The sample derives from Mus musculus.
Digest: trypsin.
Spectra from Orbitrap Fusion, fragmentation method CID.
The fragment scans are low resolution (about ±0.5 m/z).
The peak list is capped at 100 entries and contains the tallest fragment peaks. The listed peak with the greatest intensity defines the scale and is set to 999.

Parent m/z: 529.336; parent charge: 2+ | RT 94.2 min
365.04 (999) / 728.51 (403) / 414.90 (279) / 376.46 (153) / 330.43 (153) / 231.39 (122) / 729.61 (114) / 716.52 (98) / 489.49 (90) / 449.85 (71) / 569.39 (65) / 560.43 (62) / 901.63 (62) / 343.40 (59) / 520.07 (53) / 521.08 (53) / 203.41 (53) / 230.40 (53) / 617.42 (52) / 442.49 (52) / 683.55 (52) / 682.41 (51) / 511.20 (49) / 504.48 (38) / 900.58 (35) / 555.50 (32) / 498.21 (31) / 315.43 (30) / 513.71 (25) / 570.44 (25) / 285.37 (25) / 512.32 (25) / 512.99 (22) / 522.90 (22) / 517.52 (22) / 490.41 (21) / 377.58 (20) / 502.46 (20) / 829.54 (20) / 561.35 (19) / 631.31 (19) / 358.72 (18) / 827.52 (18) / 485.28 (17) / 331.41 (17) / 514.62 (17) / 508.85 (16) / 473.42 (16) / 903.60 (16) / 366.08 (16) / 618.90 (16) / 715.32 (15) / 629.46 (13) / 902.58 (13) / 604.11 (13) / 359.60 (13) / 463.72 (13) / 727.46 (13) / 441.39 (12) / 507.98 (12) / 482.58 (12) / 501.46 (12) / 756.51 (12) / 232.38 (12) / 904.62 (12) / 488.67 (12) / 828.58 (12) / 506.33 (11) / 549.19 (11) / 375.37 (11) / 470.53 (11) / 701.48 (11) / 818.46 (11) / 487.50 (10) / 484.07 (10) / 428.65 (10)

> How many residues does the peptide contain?
8 residues long.

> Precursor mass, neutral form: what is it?
1056.657 Da, obtained as 2 × (m/z − 1.00728).

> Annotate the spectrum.
365.04 = y5++ | 728.51 = y5 | 376.46 = y1 | 330.43 = b3 | 231.39 = b2 | 729.61 = y5 M+1 | 489.49 = y2 | 569.39 = b6 | 560.43 = y3 | 682.41 = b7 | 498.21 = b5 | 570.44 = b6 M+1 | 490.41 = y2 M+1 | 377.58 = y1 M+1 | 561.35 = y3 M+1

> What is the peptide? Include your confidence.
MVVPAALK(+229.16)
Reliability: 0.99

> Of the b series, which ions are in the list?
b2, b3, b5, b6 and b7.